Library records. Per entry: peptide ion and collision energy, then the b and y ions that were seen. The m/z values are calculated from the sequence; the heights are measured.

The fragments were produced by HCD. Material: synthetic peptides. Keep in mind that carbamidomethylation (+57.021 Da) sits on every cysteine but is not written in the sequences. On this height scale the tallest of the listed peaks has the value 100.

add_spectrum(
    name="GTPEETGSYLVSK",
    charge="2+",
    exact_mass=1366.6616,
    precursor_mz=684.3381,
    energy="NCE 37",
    ms2=[(147.113, 26, "y_1"), (159.076, 14, "b_2"), (234.145, 100, "y_2"), (256.129, 1, "b_3"), (333.213, 43, "y_3"), (385.172, 2, "b_4"), (446.297, 28, "y_4"), (514.214, 6, "b_5"), (605.304, 28, "y_11(2+)"), (609.361, 15, "y_5"), (696.393, 10, "y_6"), (753.414, 36, "y_7"), (854.462, 45, "y_8"), (983.504, 50, "y_9"), (1112.547, 37, "y_10"), (1209.600, 7, "y_11")]
)

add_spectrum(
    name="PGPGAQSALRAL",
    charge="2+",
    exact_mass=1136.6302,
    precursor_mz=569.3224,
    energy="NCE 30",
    ms2=[(132.102, 13, "y_1"), (155.081, 19, "b_2"), (203.139, 5, "y_2"), (252.134, 1, "b_3"), (309.156, 5, "b_4"), (359.240, 5, "y_3"), (380.193, 8, "b_5"), (468.257, 4, "b_10(2+)"), (472.324, 4, "y_4"), (492.285, 100, "y_10(2+)"), (503.775, 6, "b_11(2+)"), (508.251, 3, "b_6"), (520.796, 31, "y_11(2+)"), (543.361, 6, "y_5"), (630.393, 22, "y_6"), (758.452, 20, "y_7"), (829.489, 8, "y_8"), (886.510, 11, "y_9"), (983.563, 12, "y_10"), (1040.585, 13, "y_11")]
)

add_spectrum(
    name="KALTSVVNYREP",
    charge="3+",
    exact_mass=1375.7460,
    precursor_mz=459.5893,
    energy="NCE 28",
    ms2=[(116.071, 11, "y_1"), (313.223, 3, "b_3"), (339.664, 3, "y_5(2+)"), (389.198, 4, "y_6(2+)"), (401.214, 12, "y_3"), (414.271, 2, "b_4"), (501.303, 28, "b_5"), (564.278, 33, "y_4"), (566.827, 1, "b_10(2+)"), (600.372, 77, "b_6"), (631.349, 4, "b_11(2+)"), (678.321, 100, "y_5"), (699.440, 9, "b_7"), (777.389, 21, "y_6"), (813.483, 1, "b_8")]
)

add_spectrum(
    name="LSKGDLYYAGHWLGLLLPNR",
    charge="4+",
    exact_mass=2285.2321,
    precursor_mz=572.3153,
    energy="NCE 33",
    ms2=[(175.119, 12, "y_1"), (193.611, 10, "y_3(2+)"), (201.123, 3, "b_2"), (250.153, 3, "y_4(2+)"), (289.162, 5, "y_2"), (386.215, 100, "y_3"), (499.299, 26, "y_4"), (501.267, 4, "b_5"), (603.301, 4, "b_11(2+)"), (609.859, 1, "y_10(2+)"), (612.383, 15, "y_5"), (614.351, 7, "b_6"), (653.348, 2, "y_17(3+)"), (673.888, 2, "y_12(2+)"), (696.341, 6, "b_12(2+)"), (725.467, 1, "y_6"), (752.883, 4, "b_13(2+)"), (755.420, 4, "y_13(2+)"), (777.414, 7, "b_7"), (781.394, 27, "b_14(2+)"), (837.936, 17, "b_15(2+)"), (894.478, 4, "b_16(2+)"), (895.572, 3, "y_8"), (1011.515, 2, "b_9"), (1068.536, 1, "b_10"), (1081.652, 3, "y_9"), (1205.595, 2, "b_11")]
)

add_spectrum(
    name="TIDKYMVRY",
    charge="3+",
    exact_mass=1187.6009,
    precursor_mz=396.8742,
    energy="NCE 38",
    ms2=[(182.081, 4, "y_1"), (215.139, 5, "b_2"), (338.182, 11, "y_2"), (430.228, 4, "y_6(2+)"), (437.251, 22, "y_3"), (568.291, 97, "y_4"), (731.354, 100, "y_5"), (859.449, 12, "y_6"), (974.476, 11, "y_7")]
)

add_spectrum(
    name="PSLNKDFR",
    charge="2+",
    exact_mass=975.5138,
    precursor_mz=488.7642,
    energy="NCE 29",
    ms2=[(175.119, 12, "y_1"), (185.092, 31, "b_2"), (298.176, 2, "b_3"), (322.187, 100, "y_2"), (340.180, 4, "y_5(2+)"), (396.722, 6, "y_6(2+)"), (412.219, 5, "b_4"), (437.214, 10, "y_3"), (440.238, 24, "y_7(2+)"), (540.314, 3, "b_5"), (565.309, 11, "y_4"), (655.341, 18, "b_6"), (679.352, 28, "y_5"), (792.436, 25, "y_6"), (879.468, 39, "y_7")]
)

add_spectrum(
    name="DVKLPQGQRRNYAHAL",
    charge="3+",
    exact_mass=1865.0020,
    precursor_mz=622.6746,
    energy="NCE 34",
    ms2=[(132.102, 6, "y_1"), (203.139, 5, "y_2"), (215.103, 4, "b_2"), (340.198, 4, "y_3"), (343.198, 5, "b_3"), (411.235, 1, "y_4"), (456.282, 10, "b_4"), (564.805, 14, "y_9(2+)"), (593.315, 2, "y_10(2+)"), (657.345, 3, "y_11(2+)"), (705.871, 100, "y_12(2+)"), (762.413, 55, "y_13(2+)"), (763.913, 3, "b_13(2+)"), (826.461, 52, "y_14(2+)"), (832.442, 4, "b_14(2+)")]
)

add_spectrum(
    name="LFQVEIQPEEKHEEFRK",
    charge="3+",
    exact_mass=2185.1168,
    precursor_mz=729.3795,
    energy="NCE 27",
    ms2=[(261.160, 43, "b_2"), (303.214, 1, "y_2"), (389.218, 58, "b_3"), (423.217, 5, "y_6(2+)"), (450.282, 7, "y_3"), (487.264, 3, "y_7(2+)"), (488.287, 11, "b_4"), (551.786, 4, "y_8(2+)"), (579.325, 4, "y_4"), (616.307, 1, "y_9(2+)"), (617.329, 8, "b_5"), (664.833, 64, "y_10(2+)"), (708.367, 6, "y_5"), (728.863, 17, "y_11(2+)"), (785.405, 39, "y_12(2+)"), (845.426, 8, "y_6"), (849.926, 80, "y_13(2+)"), (858.472, 2, "b_7"), (899.460, 100, "y_14(2+)"), (963.489, 56, "y_15(2+)"), (973.521, 3, "y_7"), (1020.513, 1, "b_16(2+)"), (1037.024, 8, "y_16(2+)"), (1102.564, 1, "y_8"), (1328.659, 13, "y_10"), (1456.718, 2, "y_11")]
)

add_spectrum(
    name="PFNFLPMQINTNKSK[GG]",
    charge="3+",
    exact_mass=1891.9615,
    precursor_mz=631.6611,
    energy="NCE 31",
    ms2=[(245.128, 15, "b_2"), (261.156, 22, "y_1"), (348.188, 13, "y_2"), (359.171, 23, "b_3"), (459.754, 5, "y_7(2+)"), (476.283, 10, "y_3"), (506.240, 56, "b_4"), (590.326, 32, "y_4"), (619.324, 100, "b_5"), (637.830, 26, "y_10(2+)"), (691.373, 48, "y_5"), (716.377, 17, "b_6"), (805.416, 84, "y_6"), (847.417, 29, "b_7"), (918.500, 40, "y_7"), (975.476, 22, "b_8"), (1046.559, 12, "y_8"), (1177.599, 5, "y_9"), (1274.652, 8, "y_10")]
)

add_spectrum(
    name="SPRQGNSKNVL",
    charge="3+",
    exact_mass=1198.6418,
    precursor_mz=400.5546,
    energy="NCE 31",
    ms2=[(132.102, 62, "y_1"), (231.170, 11, "y_2"), (263.640, 5, "b_5(2+)"), (320.662, 5, "b_6(2+)"), (341.193, 18, "b_3"), (428.225, 18, "b_8(2+)"), (469.252, 15, "b_4"), (485.247, 100, "b_9(2+)"), (508.286, 5, "y_9(2+)"), (526.273, 32, "b_5"), (534.781, 16, "b_10(2+)"), (556.812, 9, "y_10(2+)"), (560.340, 7, "y_5"), (640.316, 34, "b_6"), (727.348, 33, "b_7"), (855.443, 28, "b_8")]
)

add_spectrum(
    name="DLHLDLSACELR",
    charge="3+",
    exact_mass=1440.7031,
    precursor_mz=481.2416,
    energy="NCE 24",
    ms2=[(175.119, 6, "y_1"), (229.118, 1, "b_2"), (288.203, 17, "y_2"), (289.142, 34, "y_4(2+)"), (324.660, 20, "y_5(2+)"), (354.190, 2, "b_6(2+)"), (366.177, 7, "b_3"), (368.176, 9, "y_6(2+)"), (397.706, 10, "b_7(2+)"), (417.246, 37, "y_3"), (424.718, 3, "y_7(2+)"), (433.224, 4, "b_8(2+)"), (479.261, 9, "b_4"), (577.276, 100, "y_4"), (594.288, 30, "b_5"), (648.313, 56, "y_5"), (707.372, 38, "b_6"), (735.345, 17, "y_6"), (794.404, 22, "b_7"), (848.429, 4, "y_7"), (865.441, 5, "b_8")]
)